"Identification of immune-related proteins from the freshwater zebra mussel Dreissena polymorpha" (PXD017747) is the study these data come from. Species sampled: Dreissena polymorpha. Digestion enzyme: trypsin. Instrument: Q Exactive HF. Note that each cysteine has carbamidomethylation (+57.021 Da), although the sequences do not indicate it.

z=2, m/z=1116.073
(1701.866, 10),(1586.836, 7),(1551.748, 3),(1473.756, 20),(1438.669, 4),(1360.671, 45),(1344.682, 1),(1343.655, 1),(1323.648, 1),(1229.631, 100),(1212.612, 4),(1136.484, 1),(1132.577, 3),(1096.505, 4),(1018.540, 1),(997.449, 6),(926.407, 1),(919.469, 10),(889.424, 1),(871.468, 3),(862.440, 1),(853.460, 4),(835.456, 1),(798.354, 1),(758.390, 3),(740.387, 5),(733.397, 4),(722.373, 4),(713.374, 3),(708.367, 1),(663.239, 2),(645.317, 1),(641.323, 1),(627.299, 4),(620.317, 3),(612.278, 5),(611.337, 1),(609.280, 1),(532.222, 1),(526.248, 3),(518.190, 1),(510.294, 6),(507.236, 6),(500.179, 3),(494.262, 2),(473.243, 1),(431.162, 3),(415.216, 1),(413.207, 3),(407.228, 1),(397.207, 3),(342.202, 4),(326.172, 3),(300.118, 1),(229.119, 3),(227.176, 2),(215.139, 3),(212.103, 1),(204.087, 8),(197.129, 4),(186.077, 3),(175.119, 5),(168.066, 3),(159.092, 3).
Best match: LTESVDLLMPNVGEIIGGSMR (99%)
Molecular formula: C95H163N25O32S2
Calculated mass: 2230.1337 Da
Share of listed intensity explained: 75%
Protein: Asparagine--tRNA ligase, cytoplasmic (DPMN_115453, A0A9D4QSH3)
Protein positions: 467-487
Species: Dreissena polymorpha
Identified fragments: 175.119 [y1], 197.129 [b2-H2O], 212.103 [internal-PN], 215.139 [b2], 227.176 [internal-LL], 229.119 [internal-DL], 326.172 [b3-H2O], 342.202 [internal-DLL], 413.207 [b4-H2O], 415.216 [internal-SVDL], 473.243 [internal-DLLM], 507.236 [y5], 620.317 [y6], 627.299 [b6-H2O], 733.397 [y7], 740.387 [b7-H2O], 758.390 [b7], 853.460 [b8-H2O], 862.440 [y8], 919.469 [y9], 1018.540 [y10], 1132.577 [y11], 1212.612 [y12-NH3], 1229.631 [y12], 1343.655 [y13-NH3], 1360.671 [y13], 1473.756 [y14], 1586.836 [y15], 1701.866 [y16]